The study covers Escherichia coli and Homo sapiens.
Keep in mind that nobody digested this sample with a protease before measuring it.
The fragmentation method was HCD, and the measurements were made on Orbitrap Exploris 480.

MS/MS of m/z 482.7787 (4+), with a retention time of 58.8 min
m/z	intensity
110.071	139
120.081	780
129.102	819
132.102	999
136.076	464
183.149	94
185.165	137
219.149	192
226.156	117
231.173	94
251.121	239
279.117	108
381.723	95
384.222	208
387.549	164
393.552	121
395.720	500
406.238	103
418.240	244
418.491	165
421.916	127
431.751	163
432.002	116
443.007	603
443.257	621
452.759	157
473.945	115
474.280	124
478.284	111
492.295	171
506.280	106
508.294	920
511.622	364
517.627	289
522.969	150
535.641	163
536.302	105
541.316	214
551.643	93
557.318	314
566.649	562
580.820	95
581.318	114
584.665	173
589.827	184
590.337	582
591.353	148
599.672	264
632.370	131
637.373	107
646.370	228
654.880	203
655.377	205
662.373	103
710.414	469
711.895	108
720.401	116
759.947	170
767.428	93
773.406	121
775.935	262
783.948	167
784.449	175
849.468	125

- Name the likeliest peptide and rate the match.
  1. NRRYLSPKYIKMFVL - 0.99

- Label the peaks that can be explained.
  120.08 → imm(F)
132.10 → y_1
136.08 → imm(Y)
226.16 → int PK
231.17 → y_2
251.12 → int MF-CO
279.12 → int MF
393.55 → b_9+++
395.72 → b_6++
473.95 → b_11+++
474.28 → b_11+++ isotope
506.28 → int KMFV
508.29 → b_8++
517.63 → b_12+++
566.65 → b_13+++
580.82 → b_9-H2O++
581.32 → b_9-NH3++
589.83 → b_9++
599.67 → b_14+++
637.37 → y_5
646.37 → b_10++
710.41 → b_11++
767.43 → b_12-NH3++
773.41 → b_6-NH3
775.94 → b_12++
849.47 → b_13++

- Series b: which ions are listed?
  b6, b8, b9, b10, b11, b12, b13 and b14.

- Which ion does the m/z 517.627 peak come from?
  Ion: b_12+++. m/z: 517.627. Corresponds to the first 12 residues (NRRYLSPKYIKM), charge 3+.

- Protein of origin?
  Eukaryotic initiation factor 4A-I (EIF4A1, P60842, Homo sapiens), residues 167 to 181.